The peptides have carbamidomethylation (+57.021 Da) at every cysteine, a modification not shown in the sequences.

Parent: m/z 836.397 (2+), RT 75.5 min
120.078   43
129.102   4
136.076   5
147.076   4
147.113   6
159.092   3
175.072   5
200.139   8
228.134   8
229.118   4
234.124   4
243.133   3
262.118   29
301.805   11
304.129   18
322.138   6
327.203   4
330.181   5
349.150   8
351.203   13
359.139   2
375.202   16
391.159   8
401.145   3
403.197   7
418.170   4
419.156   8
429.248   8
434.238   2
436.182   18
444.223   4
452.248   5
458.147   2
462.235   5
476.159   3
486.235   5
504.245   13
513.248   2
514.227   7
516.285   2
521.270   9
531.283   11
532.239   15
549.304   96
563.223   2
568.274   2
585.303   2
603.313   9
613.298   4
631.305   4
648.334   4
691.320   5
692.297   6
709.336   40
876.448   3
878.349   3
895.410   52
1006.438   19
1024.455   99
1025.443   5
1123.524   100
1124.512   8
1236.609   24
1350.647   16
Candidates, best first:
1. SSFNLVEWCPTGFK (0.99)
Modifications: only the fixed ones
Calculated monoisotopic mass: 1670.7763 Da
Intensity explained: 83%
Source protein: Tubulin alpha chain (SMACR_04628, A0A8S9A4Y9)
Residues: 340-353
Protein's organism: Sordaria macrospora
Precursor neutral mass: 1670.779 Da
Order not shown by the fragments: G12-F13
Assigned peaks: y1 147.113; y3 351.203; y4 452.248; y5 549.304; y6 709.336; y7 895.410; y8 1024.455; y9 1123.524; y10 1236.609; y11 1350.647; b2 175.072; b3 322.138; b4 436.182; b6 648.334; y1-H2O 129.102; y4-H2O 434.238; y6-H2O 691.320; y8-H2O 1006.438; b3-H2O 304.129; b4-H2O 418.170; b4-NH3 419.156; b5-NH3 532.239; b6-NH3 631.305; a2 147.076; NL-CO internal 200.139; NL internal 228.134; VE internal 229.118; FN-CO internal 234.124; FN internal 262.118; NLV internal 327.203; SFN internal 349.150; CPT internal 359.139; FNL internal 375.202; PTGF internal 403.197; EWC-H2O internal 458.147; SFNL internal 462.235; EWC internal 476.159; imm(F) 120.078; imm(W) 159.092

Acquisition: Material from Sordaria macrospora was analysed. Sample conditions: strain: R19027 (wild type); genotype: wild type; genome: PRJNA391581; material: mycelium; time: 7 days; medium: BMM liquid medium; method: trypsin digestion, pH 8. Peptides were produced with trypsin as the protease.